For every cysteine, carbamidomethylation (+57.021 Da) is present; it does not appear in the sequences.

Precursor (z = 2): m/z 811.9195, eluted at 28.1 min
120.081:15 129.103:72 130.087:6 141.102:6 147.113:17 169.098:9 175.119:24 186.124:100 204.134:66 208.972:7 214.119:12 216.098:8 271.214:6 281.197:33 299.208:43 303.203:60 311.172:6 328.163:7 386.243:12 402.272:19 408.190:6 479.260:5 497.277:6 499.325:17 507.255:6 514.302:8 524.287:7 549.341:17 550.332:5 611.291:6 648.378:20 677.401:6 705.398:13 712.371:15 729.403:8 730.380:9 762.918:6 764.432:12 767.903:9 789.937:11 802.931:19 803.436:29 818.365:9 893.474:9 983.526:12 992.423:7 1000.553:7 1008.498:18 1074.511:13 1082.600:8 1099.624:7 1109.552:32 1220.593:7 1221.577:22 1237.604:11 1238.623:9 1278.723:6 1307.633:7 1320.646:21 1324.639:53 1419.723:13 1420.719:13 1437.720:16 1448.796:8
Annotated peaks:
y1 +K: 147.113
y2 +G: 204.134
y3 +V: 303.203
y4 +V: 402.272
y5 +F: 549.341
y6 +Q: 677.401
y7 +S: 764.432
y8 +E: 893.474
y9 +D: 1008.498
y10 +T: 1109.552
y11 +Q: 1237.604
y12 +S: 1324.639
y13 +I: 1437.720
b2 +GK: 186.124
b3 +I: 299.208
b4 +S: 386.243
b5 +Q: 514.302
b7 +TD: 730.380
b10 +ESQ: 1074.511
b11 +F: 1221.577
b11++: 611.291
b12 +V: 1320.646
b13 +V: 1419.723
y1-H2O: 129.103
y1-NH3: 130.087
y11-NH3: 1220.593
b2-NH3: 169.098
b3-H2O: 281.197
b5-NH3: 497.277
b7-H2O: 712.371
a3: 271.214
int(SQ): 216.098
imm F: 120.081
b13 isotope: 1420.719
Leading candidate: GKISQTDESQFVVGK
Probability: 99%
Runners-up: n/a
PTMs: none
Mass error: -4.1 ppm
Cleavages seen: 13 of 14
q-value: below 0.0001

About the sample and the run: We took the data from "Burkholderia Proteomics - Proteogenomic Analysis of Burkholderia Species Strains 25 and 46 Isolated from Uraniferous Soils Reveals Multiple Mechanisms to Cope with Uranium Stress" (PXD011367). Biological source: Burkholderia sp. H5.7(2011). Experimental condition: strain: SRS-46; genome: SAMN08567954; material: cells; treatment: untreated (no uranium); dose: 0 µM uranium; time: 1 day; medium: 4 M medium with 0.04% yeast extract. The digesting enzyme was trypsin. The instrument in this experiment was Q Exactive.